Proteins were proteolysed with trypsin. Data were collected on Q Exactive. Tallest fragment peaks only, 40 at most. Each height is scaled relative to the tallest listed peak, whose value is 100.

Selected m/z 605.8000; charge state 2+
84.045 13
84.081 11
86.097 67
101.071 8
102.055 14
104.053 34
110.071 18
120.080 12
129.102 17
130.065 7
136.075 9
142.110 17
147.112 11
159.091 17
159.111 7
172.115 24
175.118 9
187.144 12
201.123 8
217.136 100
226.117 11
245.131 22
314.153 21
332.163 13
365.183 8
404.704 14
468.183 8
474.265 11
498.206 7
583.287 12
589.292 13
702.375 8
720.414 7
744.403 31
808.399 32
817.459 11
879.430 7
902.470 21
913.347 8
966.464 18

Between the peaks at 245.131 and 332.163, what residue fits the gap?
Gap of 87.032 observed, consistent with residue mass 87.032 for serine (S).

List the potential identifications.
MLSAPQFAAM(+15.99)K
Certainty: high, 99%

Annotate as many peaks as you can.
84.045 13 Imm-Q-NH3
84.081 11 Imm-K-NH3
86.097 67 Imm-L/I
101.071 8 Imm-Q
102.055 14 ?
104.053 34 Imm-M
110.071 18 ?
120.080 12 Imm-F
129.102 17 y1-H2O
130.065 7 ?
136.075 9 ?
142.110 17 ?
147.112 11 y1
159.091 17 ?
159.111 7 ?
172.115 24 ?
175.118 9 ?
187.144 12 ?
201.123 8 int. LS
217.136 100 a2
226.117 11 int. PQ
245.131 22 b2
314.153 21 b3-H2O
332.163 13 b3
365.183 8 y3
404.704 14 y7^2
468.183 8 ?
474.265 11 ?
498.206 7 ?
583.287 12 y5
589.292 13 ?
702.375 8 ?
720.414 7 ?
744.403 31 y7-CH4SO
808.399 32 y7
817.459 11 ?
879.430 7 y8
902.470 21 y9-CH4SO
913.347 8 ?
966.464 18 y9

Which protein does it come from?
D-3-phosphoglycerate dehydrogenase 1 (SER3, P40054), residues 267 to 277; the same sequence is also encoded elsewhere (other genes: 1).